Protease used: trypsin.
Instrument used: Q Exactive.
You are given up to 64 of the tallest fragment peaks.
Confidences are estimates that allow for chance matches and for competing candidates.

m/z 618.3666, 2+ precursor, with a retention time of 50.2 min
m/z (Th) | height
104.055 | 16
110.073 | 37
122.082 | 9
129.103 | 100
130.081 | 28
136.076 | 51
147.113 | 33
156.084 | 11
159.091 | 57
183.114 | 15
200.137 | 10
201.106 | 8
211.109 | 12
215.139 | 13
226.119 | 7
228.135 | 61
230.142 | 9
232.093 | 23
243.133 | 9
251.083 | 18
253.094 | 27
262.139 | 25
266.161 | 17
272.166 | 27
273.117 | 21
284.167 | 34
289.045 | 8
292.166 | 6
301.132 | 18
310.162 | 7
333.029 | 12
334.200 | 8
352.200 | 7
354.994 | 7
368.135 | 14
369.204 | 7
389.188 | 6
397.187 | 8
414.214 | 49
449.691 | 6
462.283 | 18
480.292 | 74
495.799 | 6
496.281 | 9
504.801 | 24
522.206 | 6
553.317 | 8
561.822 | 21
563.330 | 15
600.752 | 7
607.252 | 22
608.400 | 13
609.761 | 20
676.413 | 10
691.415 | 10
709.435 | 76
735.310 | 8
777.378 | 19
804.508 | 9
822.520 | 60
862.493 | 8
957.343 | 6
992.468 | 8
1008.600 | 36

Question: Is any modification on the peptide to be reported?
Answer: Modifications to report: none.

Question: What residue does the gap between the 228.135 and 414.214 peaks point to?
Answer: The gap is 186.079, which matches tryptophan (W), residue mass 186.079.

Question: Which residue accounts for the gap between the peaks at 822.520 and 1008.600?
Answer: With a residue mass of 186.079, tryptophan (W) matches the gap of 186.080.

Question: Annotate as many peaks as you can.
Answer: y1 = 147.11; y2 = 284.17; y4 = 480.29; y6 = 709.44; y7 = 822.52; y8 = 1008.60; y8++ = 504.80; y9++ = 561.82; b2 = 228.14; b3 = 414.21; y1-H2O = 129.10; y2-H2O = 266.16; y4-H2O = 462.28; y6-H2O = 691.42; y7-H2O = 804.51; y8-H2O++ = 495.80; y9-NH3++ = 553.32; b2-NH3 = 211.11; b3-NH3 = 397.19; a2 = 200.14; IT internal = 215.14; NW internal = 301.13; immonium H = 110.07; immonium W = 159.09

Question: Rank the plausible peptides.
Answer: INWITKPVHK
Probability correct: 99%